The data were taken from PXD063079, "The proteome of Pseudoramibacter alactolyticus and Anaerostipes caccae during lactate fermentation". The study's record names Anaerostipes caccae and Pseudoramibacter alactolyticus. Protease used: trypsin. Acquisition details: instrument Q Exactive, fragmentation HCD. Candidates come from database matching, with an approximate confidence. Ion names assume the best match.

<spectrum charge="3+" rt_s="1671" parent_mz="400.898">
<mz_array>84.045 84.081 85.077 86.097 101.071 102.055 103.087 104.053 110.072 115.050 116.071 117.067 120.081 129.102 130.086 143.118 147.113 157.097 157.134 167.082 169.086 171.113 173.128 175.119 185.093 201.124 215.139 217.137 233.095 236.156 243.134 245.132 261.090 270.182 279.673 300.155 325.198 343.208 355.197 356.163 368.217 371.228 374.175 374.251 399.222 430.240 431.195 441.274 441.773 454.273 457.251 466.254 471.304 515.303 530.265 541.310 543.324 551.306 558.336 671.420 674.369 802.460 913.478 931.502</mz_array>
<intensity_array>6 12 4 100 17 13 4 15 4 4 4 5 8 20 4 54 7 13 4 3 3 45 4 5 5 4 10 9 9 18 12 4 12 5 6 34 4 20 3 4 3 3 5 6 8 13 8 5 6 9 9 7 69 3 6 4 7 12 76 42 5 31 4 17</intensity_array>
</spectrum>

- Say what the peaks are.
  y(1)	147.11
y(3)	374.25
y(4)	471.30
y(4)(2+)	236.16
y(5)	558.34
y(5)(2+)	279.67
y(6)	671.42
y(7)	802.46
y(8)	931.50
y(8)(2+)	466.25
y(10)(2+)	551.31
b(2)	157.10
b(3)	270.18
b(4)	399.22
b(5)	530.27
y(1)-17	130.09
y(4)-17	454.27
y(5)-17	541.31
y(8)-18(2+)	457.25
a(2)	129.10
a(4)	371.23
internal-GL-28	143.12
internal-SP-18	167.08
internal-GL	171.11
internal-LS-28	173.13
internal-SP	185.09
internal-LS	201.12
internal-LE-28	215.14
internal-ML-28	217.14
internal-EM-28	233.10
internal-LE	243.13
internal-ML	245.13
internal-EM	261.09
internal-GLE	300.16
internal-PAR	325.20
internal-LEM-18	356.16
internal-LEM	374.18
internal-GLEM	431.20
E-18 immonium	84.05
K-17 immonium	84.08
L/I immonium	86.10
E immonium	102.06
M immonium	104.05

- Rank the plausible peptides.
  VGLEMLSPARK (prob. 0.99)